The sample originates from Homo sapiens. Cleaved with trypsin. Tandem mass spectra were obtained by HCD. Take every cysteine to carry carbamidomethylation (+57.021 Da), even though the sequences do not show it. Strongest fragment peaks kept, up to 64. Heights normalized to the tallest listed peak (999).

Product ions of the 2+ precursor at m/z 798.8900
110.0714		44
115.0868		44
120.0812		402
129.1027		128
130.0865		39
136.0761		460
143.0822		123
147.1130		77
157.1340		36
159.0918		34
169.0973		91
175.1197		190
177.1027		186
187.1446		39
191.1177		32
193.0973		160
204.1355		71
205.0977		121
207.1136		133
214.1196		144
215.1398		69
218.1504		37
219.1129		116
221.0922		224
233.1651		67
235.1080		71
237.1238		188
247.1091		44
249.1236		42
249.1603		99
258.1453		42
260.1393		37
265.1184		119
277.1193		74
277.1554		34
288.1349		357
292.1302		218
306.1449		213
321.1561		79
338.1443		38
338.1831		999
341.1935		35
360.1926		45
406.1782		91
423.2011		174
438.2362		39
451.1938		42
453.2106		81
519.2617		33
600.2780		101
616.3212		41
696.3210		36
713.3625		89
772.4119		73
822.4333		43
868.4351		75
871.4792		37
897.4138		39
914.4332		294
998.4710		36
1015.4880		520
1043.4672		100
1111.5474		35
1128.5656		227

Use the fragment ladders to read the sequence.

The precursor is at m/z 798.8900, its charge is 2+, and its neutral mass is 1595.765 Da.

y series, reading in from the C-terminus, initial value water plus a proton (19.018):
y1 175.1197: +156.1019 = R
y2 338.1831: +163.0634 = Y
y3 453.2106: +115.0275 = D
y4 600.2780: +147.0674 = F
y5 713.3625: +113.0845 = L/I
y7 914.4332: +201.0707 = possibly N + S (order not shown)
y8 1015.4880: +101.0548 = T
y9 1128.5656: +113.0776 = L/I
Step from the final y ion to the whole peptide (MH+): 468.21 = an open gap

b ions in order from the N-terminus, measured from a proton (1.007):
b2 205.0977: +204.0904 = possibly F + G (order not shown)
b3 306.1449: +101.0472 = T

Given the precursor mass, the b ion at 306.1449 and the y ion at 1128.5656 break bonds that are 163.07 apart: Y

What the steps support is [204.0904]TYLT[201.0707]LFDYR; they leave the rest open. Any L could be I.

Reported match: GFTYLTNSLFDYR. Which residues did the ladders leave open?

204.0904 = GF (calculated 204.090)
201.0707 = NS (calculated 201.075)
Whole peptide: calculated 1595.762 Da, measured 1595.765.

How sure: confident, 99%
What each peak is: {"y_1": 175.1197, "y_2": 338.1831, "y_3": 453.2106, "y_4": 600.2780, "y_5": 713.3625, "y_7": 914.4332, "y_8": 1015.4880, "y_9": 1128.5656, "b_2": 205.0977, "b_3": 306.1449, "y_2-NH3": 321.1561, "y_7-NH3": 897.4138, "y_9-NH3": 1111.5474, "b_3-H2O": 288.1349, "b_4-H2O": 451.1938, "a_2": 177.1027, "int LT-CO": 187.1446, "int LT": 215.1398, "int TY-CO": 237.1238, "int TY-H2O": 247.1091, "int FT": 249.1236, "int YL-CO": 249.1603, "int TY": 265.1184, "int YL": 277.1554, "Imm-F": 120.0812, "Imm-Y": 136.0761}